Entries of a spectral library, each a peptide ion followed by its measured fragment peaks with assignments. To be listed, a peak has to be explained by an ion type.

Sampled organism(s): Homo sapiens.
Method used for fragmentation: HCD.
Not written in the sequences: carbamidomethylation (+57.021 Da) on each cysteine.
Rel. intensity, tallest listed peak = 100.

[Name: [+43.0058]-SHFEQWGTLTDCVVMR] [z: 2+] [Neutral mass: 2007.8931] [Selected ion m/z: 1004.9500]
# m/e, height, annotation
175.118, 19, y(1)
187.144, 16, internal TL-CO
215.139, 3, internal TL
250.092, 16, b(2)-H2O
268.103, 54, b(2)
285.133, 10, internal HF
306.158, 8, y(2)
372.165, 16, internal QWG
387.175, 4, a(3)
405.176, 3, internal FEQ
405.226, 10, y(3)
415.172, 31, b(3)
501.210, 11, internal EQWG
504.292, 3, y(4)
544.210, 36, b(4)
655.245, 13, b(5)-NH3
664.324, 41, y(5)
672.272, 42, b(5)
779.355, 16, y(6)
841.320, 4, b(6)-NH3
858.347, 9, b(6)
880.399, 24, y(7)
915.372, 4, b(7)
939.928, 17, y(15)++
940.426, 23, y(15)++ M+1
993.485, 20, y(8)
996.442, 15, prec-NH3++
998.406, 4, b(8)-H2O
1016.423, 3, b(8)
1094.528, 20, y(9)
1111.489, 4, b(9)-H2O
1133.536, 5, y(10)-H2O
1151.549, 100, y(10)
1337.628, 58, y(11)
1448.665, 14, y(12)-NH3
1465.683, 26, y(12)
1576.708, 4, y(13)-H2O
1594.733, 32, y(13)
1741.789, 16, y(14)
Estimated confidence: confident, 99%

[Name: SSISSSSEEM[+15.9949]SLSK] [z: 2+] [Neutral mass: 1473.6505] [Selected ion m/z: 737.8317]
# m/e, height, annotation
129.102, 14, y(1)-H2O
130.087, 13, y(1)-NH3
147.077, 15, a(2)
147.113, 12, y(1)
157.061, 17, b(2)-H2O
173.129, 22, internal SI-CO
175.071, 44, b(2)
201.124, 53, internal SI
234.145, 22, y(2)
270.145, 100, b(3)-H2O
288.155, 11, b(3)
357.178, 26, b(4)-H2O
375.186, 14, b(4)
434.259, 26, y(4)
581.294, 17, y(5)
926.416, 64, y(8)
949.452, 47, y(9)-CH4SO
1013.446, 69, y(9)
1036.482, 49, y(10)-CH4SO
1100.477, 48, y(10)
1123.512, 70, y(11)-CH4SO
1187.512, 91, y(11)
Estimated confidence: confident, 99%